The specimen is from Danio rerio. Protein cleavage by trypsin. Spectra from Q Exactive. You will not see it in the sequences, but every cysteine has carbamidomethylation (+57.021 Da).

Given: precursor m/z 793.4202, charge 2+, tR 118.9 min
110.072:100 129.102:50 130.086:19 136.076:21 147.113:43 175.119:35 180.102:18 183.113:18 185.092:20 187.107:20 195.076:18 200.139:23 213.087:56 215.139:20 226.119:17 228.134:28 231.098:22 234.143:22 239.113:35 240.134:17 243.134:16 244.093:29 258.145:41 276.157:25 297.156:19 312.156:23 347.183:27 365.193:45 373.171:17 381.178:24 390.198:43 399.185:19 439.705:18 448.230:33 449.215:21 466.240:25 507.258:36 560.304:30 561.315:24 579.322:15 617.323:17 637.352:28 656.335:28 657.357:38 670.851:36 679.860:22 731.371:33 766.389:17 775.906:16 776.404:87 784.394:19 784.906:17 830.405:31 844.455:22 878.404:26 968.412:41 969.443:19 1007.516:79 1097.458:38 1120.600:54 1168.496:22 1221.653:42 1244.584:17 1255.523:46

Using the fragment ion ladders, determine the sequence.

Since the precursor at m/z 793.4202 has charge 2+, its neutral mass is 1584.826 Da.

y ladder as read from the C-terminus, with water plus a proton (19.018) as the base:
y1 147.113: +128.095 = K
y2 276.157: +129.044 = E
y3 390.198: +114.041 = N
y5 617.323: +227.125 = maybe A + R, or L/I + N, or Q + V; order not shown
y6 731.371: +114.048 = N
y7 844.455: +113.084 = L/I
y8 1007.516: +163.061 = Y
y9 1120.600: +113.084 = L/I
y10 1221.653: +101.053 = T
Delta mass, final y ion to intact peptide (MH+): 364.18 = a stretch of undetermined residues

Here is the b series, read from the N-terminus and starting from a proton (1.007):
b2 228.134: +227.127 = maybe A + R, or L/I + N, or Q + V; order not shown
b3 365.193: +137.059 = H
b4 466.240: +101.047 = T
b5 579.322: +113.082 = L/I

Result: [227.127 Da]HTLYLN[227.125 Da]NEK, incomplete where a mass is shown. Leu and Ile weigh the same, so both are written L.

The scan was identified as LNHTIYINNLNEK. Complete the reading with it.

227.127 Da is LN, whose residues add up to 227.127.
227.125 Da is NL, whose residues add up to 227.127.
Calculated mass 1584.826 Da; observed 1584.826 Da.

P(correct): 99%
Assigned peaks:
* 110.072 = immonium H
* 1007.516 = y_8
* 1120.600 = y_9
* 129.102 = y_1-H2O
* 365.193 = b_3
* 147.113 = y_1
* 390.198 = y_3
* 1221.653 = y_10
* 258.145 = y_2-H2O
* 670.851 = y_11-H2O 2+
* 239.113 = HT internal
* 448.230 = b_4-H2O
* 731.371 = y_6
* 244.093 = NE internal
* 228.134 = b_2
* 347.183 = b_3-H2O
* 466.240 = b_4
* 276.157 = y_2
* 561.315 = b_5-H2O
* 200.139 = a_2
* 844.455 = y_7
* 679.860 = y_11 2+
* 136.076 = immonium Y
* 449.215 = b_4-NH3
* 215.139 = TI internal
* 130.086 = y_1-NH3
* 784.906 = parent-NH3 2+
* 617.323 = y_5
* 373.171 = y_3-NH3
* 579.322 = b_5